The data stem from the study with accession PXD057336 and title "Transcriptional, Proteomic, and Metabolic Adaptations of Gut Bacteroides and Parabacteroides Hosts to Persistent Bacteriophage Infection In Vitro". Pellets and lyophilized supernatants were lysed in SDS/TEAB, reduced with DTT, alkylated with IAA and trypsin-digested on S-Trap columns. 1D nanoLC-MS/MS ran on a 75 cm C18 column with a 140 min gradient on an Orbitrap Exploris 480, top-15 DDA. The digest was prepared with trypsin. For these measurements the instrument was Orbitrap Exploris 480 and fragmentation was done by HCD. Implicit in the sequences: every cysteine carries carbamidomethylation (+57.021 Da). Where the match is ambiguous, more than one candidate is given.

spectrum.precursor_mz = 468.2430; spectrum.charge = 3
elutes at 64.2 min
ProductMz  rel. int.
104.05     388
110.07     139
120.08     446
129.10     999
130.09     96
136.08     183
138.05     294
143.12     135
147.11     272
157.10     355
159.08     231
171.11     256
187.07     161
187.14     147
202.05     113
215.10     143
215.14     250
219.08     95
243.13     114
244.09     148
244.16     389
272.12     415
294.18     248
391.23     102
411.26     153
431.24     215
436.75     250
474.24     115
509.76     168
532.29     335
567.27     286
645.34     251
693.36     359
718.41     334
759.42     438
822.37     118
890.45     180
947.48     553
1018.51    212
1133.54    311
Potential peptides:
1. IGVDAGMNLTHFK (confidence 0.99)
Modified residues: none
Elemental formula: C62H99N17O18S
Calculated monoisotopic mass: 1401.7075 Da
Mass error: -0.2 ppm
Intensity explained: 74%
Backbone bonds with an ion: 10 of 12
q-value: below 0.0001
Observed mass: 1401.707 Da
Fragment assignments: Imm-M (104.05); Imm-H (110.07); Imm-F (120.08); y1-H2O (129.10); y1-NH3 (130.09); a2 (143.12); y1 (147.11); internal-GV (157.10); internal-DA-CO (159.08); b2 (171.11); internal-DA (187.07); internal-LT-CO (187.14); internal-VD (215.10); internal-LT (215.14); internal-DAG (244.09); internal-GVD (272.12); y2 (294.18); y3 (431.24); y8++ (474.24); y9++ (509.76); y4 (532.29); y10++ (567.27); y6 (759.42); y7 (890.45); y8 (947.48); y9 (1018.51); y10 (1133.54)